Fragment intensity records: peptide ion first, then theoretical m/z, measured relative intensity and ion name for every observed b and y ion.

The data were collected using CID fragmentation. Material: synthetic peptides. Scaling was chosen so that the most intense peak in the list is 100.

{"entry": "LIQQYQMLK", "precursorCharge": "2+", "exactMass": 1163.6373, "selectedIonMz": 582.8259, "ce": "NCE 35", "mzs": [227.175, 260.197, 355.234, 391.237, 405.713, 469.742, 483.293, 519.296, 526.284, 646.356, 682.359, 774.414, 810.418, 905.455, 938.476, 1018.539, 1051.560], "intensities": [21.0, 6.0, 15.0, 18.0, 2.0, 100.0, 8.0, 18.0, 10.0, 12.0, 22.0, 12.0, 44.0, 8.0, 96.0, 22.0, 1.0], "ann": ["b2+", "y2+", "b3+", "y3+", "y6++", "y7++", "b4+", "y4+", "y8++", "b5+", "y5+", "b6+", "y6+", "b7+", "y7+", "b8+", "y8+"]}

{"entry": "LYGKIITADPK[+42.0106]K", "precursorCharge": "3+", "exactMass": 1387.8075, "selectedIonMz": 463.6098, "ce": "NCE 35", "mzs": [207.639, 265.153, 277.155, 300.671, 344.723, 351.195, 395.247, 414.271, 430.766, 488.279, 528.327, 529.298, 556.837, 575.355, 600.335, 638.369, 688.439, 701.383, 789.487, 860.524, 927.551], "intensities": [1.0, 2.0, 18.0, 1.0, 3.0, 5.0, 5.0, 21.0, 3.0, 9.0, 2.0, 11.0, 100.0, 1.0, 8.0, 61.0, 5.0, 8.0, 3.0, 1.0, 1.0], "ann": ["y3++", "y4++", "b2+", "y5++", "b6++", "y6++", "b7++", "y3+", "b8++", "b9++", "y9++", "y4+", "y10++", "b5+", "y5+", "y11++", "b6+", "y6+", "b7+", "b8+", "y8+"]}

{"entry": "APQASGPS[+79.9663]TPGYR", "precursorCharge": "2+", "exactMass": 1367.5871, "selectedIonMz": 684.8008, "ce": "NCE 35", "mzs": [297.156, 338.182, 368.193, 380.655, 395.204, 429.181, 455.225, 457.692, 492.257, 501.208, 512.246, 536.727, 593.304, 600.756, 609.299, 649.282, 760.303, 776.297, 857.355, 877.345, 914.377, 974.398, 1001.409, 1031.419, 1072.446, 1194.483, 1200.505], "intensities": [20.0, 6.0, 26.0, 3.0, 5.0, 8.0, 33.0, 5.0, 100.0, 4.0, 22.0, 3.0, 33.0, 48.0, 6.0, 35.0, 17.0, 4.0, 22.0, 8.0, 47.0, 12.0, 37.0, 2.0, 25.0, 4.0, 2.0], "ann": ["b3+", "y2+", "b4+", "y6++", "y3+", "y7++", "b5+", "y8++", "y4+", "y9++", "b6+", "y10++", "y5+", "y11++", "b7+", "y12++", "y6+", "b8+", "y7+", "b9+", "y8+", "b10+", "y9+", "b11+", "y10+", "b12+", "y11+"]}

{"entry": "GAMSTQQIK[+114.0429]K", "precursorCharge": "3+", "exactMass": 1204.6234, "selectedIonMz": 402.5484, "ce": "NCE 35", "mzs": [129.066, 147.113, 251.671, 260.106, 315.700, 347.138, 379.730, 389.251, 430.253, 448.186, 473.769, 502.335, 530.266, 539.290, 574.808, 576.245, 630.393, 704.303], "intensities": [8.0, 2.0, 1.0, 6.0, 2.0, 5.0, 6.0, 9.0, 21.0, 3.0, 59.0, 6.0, 22.0, 100.0, 1.0, 1.0, 4.0, 1.0], "ann": ["b2+", "y1+", "y3++", "b3+", "y4++", "b4+", "y5++", "y2+", "y6++", "b5+", "y7++", "y3+", "b9++", "y8++", "y9++", "b6+", "y4+", "b7+"]}